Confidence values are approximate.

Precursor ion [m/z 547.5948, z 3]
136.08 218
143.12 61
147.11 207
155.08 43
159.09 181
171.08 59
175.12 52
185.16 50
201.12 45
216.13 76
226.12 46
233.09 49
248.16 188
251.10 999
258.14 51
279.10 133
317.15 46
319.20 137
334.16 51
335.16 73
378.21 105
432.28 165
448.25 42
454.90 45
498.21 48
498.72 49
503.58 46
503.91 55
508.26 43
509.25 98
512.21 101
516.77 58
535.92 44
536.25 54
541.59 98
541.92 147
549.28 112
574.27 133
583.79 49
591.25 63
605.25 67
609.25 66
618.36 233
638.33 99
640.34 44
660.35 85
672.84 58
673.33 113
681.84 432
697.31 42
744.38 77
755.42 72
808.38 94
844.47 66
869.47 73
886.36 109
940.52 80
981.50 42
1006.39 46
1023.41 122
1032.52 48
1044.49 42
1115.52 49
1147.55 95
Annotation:
| m/z | ion |
|---|---|
| 136.08 | immonium Y |
| 147.11 | y1 |
| 159.09 | immonium W |
| 216.13 | internal SK |
| 248.16 | y2 |
| 251.10 | a2 |
| 279.10 | b2 |
| 319.20 | y3 |
| 378.21 | y6^2 |
| 432.28 | y4 |
| 454.90 | y11^3 |
| 508.26 | y8-17^2 |
| 509.25 | y12^3 |
| 512.21 | b8^2 |
| 516.77 | y8^2 |
| 541.59 | precursor-18^3 |
| 541.92 | precursor-17^3 |
| 574.27 | y9^2 |
| 605.25 | b9^2 |
| 609.25 | b5 |
| 618.36 | y5 |
| 638.33 | y10^2 |
| 672.84 | y11-18^2 |
| 673.33 | y11-17^2 |
| 681.84 | y11^2 |
| 697.31 | b11^2 |
| 755.42 | y6 |
| 869.47 | y7 |
| 886.36 | b7 |
| 1006.39 | b8-17 |
| 1023.41 | b8 |
| 1032.52 | y8 |
| 1147.55 | y9 |
What it could be: {"DYSKDYNHWLATK": "99%"}
Formula: C75H105N19O23
Precursor error: -0.3 ppm
Matched intensity: 73%
Backbone bonds with an ion: 12 of 12
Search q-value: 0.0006
Protein: Carbamoyl-phosphate synthase [ammonia], mitochondrial (CPS1, P31327)
Position in protein: 135-147
Observed mass: 1639.763 Da

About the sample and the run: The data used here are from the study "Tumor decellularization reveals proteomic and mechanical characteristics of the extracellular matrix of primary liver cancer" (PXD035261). Organism: Homo sapiens. The study characterizes the extracellular matrix of primary liver cancers (hepatocellular carcinoma and cholangiocarcinoma) by decellularizing tumor and adjacent liver tissue and profiling the matrix proteome, alongside mechanical testing. Tumor and adjacent non-tumor matrix scaffolds from patients were analyzed by label-free proteomics, some with repeat injections. The enzyme used for digestion was trypsin. Fragmentation: HCD; instrument: Orbitrap Fusion Lumos.